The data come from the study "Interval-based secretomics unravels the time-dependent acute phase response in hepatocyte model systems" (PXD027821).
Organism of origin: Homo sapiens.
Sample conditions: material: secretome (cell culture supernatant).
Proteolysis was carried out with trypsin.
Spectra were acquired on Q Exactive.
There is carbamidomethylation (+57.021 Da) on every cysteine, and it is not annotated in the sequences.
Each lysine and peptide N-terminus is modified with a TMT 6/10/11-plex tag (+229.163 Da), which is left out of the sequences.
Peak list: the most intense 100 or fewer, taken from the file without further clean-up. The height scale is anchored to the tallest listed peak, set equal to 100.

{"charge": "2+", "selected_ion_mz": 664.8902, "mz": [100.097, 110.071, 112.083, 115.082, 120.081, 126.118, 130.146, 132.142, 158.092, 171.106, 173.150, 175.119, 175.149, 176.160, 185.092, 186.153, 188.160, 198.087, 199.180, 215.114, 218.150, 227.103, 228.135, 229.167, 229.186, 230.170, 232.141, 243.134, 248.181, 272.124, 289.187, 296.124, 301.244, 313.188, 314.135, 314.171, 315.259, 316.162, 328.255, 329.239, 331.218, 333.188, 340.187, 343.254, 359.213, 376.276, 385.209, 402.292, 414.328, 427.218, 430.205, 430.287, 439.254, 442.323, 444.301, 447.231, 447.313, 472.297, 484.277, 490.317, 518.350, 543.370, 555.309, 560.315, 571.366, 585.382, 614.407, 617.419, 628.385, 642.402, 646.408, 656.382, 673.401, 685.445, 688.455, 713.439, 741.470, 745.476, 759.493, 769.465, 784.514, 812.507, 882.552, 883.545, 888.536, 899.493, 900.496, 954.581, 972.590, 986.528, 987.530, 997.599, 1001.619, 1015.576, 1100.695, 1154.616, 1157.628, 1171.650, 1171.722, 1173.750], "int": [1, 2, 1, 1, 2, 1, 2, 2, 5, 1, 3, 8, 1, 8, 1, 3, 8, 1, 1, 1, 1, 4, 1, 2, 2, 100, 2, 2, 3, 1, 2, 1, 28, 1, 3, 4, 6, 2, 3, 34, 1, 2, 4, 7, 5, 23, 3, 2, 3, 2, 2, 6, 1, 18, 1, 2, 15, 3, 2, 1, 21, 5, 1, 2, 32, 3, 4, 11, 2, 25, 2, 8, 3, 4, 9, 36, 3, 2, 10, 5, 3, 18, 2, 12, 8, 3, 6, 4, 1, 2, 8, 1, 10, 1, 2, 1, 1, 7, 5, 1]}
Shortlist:
1. LSPELLNTGR (fairly high, 90%)
Formula: C55[13C]4H102N15[15N]O18; Monoisotopic mass: 1327.7663 Da; Intensity explained: 28%; Cleavages seen: 8 of 9; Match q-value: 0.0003; Protein: Hexokinase-2 (HK2, P52789); Position in protein: 324-333; Protein's organism: Homo sapiens; Residues the ladder does not order: P3-E4
Ion assignments: 175.119 y1 | 232.141 y2 | 333.188 y3 | 447.231 y4 | 560.315 y5 | 673.401 y6 | 899.493 y8 | 986.528 y9 | 343.254 b1 | 430.287 b2 | 656.382 b4 | 769.465 b5 | 882.552 b6 | 158.092 y1-NH3 | 215.114 y2-NH3 | 316.162 y3-NH3 | 430.205 y4-NH3 | 315.259 a1 | 402.292 a2 | 628.385 a4 | 741.470 a5 | 230.170 whole tag | 126.118 tag reporter | 130.146 tag reporter